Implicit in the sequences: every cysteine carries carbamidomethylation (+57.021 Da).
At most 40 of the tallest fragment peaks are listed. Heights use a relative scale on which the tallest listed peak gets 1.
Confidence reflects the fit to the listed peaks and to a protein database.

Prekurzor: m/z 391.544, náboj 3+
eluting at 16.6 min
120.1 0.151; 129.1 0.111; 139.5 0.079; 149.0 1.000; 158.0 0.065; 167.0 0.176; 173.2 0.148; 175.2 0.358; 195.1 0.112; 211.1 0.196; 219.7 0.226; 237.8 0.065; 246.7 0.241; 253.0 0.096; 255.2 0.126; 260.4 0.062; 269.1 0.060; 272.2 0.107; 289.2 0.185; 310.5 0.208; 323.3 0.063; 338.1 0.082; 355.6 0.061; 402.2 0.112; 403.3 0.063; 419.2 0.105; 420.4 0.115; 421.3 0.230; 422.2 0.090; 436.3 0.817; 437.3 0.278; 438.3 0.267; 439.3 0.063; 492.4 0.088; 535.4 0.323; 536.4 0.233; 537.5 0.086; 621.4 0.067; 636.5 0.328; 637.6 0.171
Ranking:
1. KGHDVTVFNR, probability 99%
Modified residues: none | Chemical formula: C51H81N17O15 | Calculated mass: 1171.6098 Da | Order not fixed by the main ion series: K1-H3
Annotated peaks:
- y3, 436.3
- y1, 175.2
- y5, 636.5
- y4, 535.4
- y3 isotope, 437.3
- b4++, 219.7
- y2, 289.2
- y5 isotope, 637.6
- immonium F, 120.1
- b4-H2O, 420.4
- y2-NH3, 272.2
- b6-NH3, 621.4
- b3, 323.3
- b5-H2O++, 260.4
- b5++, 269.1

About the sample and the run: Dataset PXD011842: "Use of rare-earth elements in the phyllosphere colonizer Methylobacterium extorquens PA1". The biological material was derived from Methylorubrum extorquens PA1. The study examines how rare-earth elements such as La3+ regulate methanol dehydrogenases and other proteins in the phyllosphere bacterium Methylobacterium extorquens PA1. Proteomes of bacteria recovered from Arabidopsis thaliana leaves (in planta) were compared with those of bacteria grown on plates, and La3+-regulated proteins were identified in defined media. Recorded for this sample: strain: PA1; material: bacterial cells. Proteolysis: trypsin. The mass spectrometer used was Orbitrap Fusion, with HCD as the fragmentation method. Fragment m/z values are accurate only to about 0.5.